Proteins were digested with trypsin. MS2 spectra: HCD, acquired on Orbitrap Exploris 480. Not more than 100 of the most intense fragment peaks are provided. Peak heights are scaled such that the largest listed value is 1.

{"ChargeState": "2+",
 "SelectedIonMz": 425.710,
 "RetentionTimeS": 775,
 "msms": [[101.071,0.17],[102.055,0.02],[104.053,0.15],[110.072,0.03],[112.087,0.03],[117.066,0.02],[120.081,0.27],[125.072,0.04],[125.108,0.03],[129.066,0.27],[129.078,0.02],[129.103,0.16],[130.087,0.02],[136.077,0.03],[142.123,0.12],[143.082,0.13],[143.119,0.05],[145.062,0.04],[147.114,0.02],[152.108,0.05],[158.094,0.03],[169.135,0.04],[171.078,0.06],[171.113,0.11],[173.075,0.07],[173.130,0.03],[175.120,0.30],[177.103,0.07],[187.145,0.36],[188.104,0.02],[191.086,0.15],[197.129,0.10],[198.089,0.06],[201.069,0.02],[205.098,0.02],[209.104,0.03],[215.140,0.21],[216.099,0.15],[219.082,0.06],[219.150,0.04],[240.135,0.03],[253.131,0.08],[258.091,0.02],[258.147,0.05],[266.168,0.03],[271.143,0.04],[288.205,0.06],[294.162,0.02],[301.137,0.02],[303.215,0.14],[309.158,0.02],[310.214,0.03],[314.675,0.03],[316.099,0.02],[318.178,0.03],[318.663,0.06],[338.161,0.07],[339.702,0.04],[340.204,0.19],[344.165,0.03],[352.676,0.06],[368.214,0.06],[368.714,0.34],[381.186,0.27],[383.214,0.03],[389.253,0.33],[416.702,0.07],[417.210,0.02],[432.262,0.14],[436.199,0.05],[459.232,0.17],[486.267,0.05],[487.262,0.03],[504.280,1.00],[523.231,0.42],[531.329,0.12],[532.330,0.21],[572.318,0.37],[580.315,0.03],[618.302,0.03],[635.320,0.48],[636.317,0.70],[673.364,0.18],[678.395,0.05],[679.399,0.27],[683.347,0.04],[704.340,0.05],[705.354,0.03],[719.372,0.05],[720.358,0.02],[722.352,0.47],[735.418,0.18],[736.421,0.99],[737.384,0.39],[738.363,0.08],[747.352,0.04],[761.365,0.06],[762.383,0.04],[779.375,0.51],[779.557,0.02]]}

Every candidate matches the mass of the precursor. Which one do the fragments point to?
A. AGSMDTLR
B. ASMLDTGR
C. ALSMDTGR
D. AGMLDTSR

Select A (AGSMDTLR).

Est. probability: 99%
Peaks accounted for: y4 = 504.280 | y7 = 779.375 | y5 = 635.320 | y6 = 722.352 | y3 = 389.253 | y1 = 175.120 | y7-18^2 = 381.186 | b2 = 129.066 | a2 = 101.071 | b3 = 216.099 | immonium M = 104.053 | prec-18^2 = 416.702 | y7-18 = 761.365 | y6-18^2 = 352.676 | y2 = 288.205 | b3-18 = 198.089 | y4-18 = 486.267 | y6-18 = 704.340 | immonium R-17 = 112.087 | y1-17 = 158.094 | a3 = 188.104 | y5-18^2 = 309.158
Probably co-isolated: IGFVEKR [z=2] - b2 = 171.113 | y2 = 303.215 | y3 = 432.262 | y4 = 531.329 | y5 = 678.395 | y6 = 735.418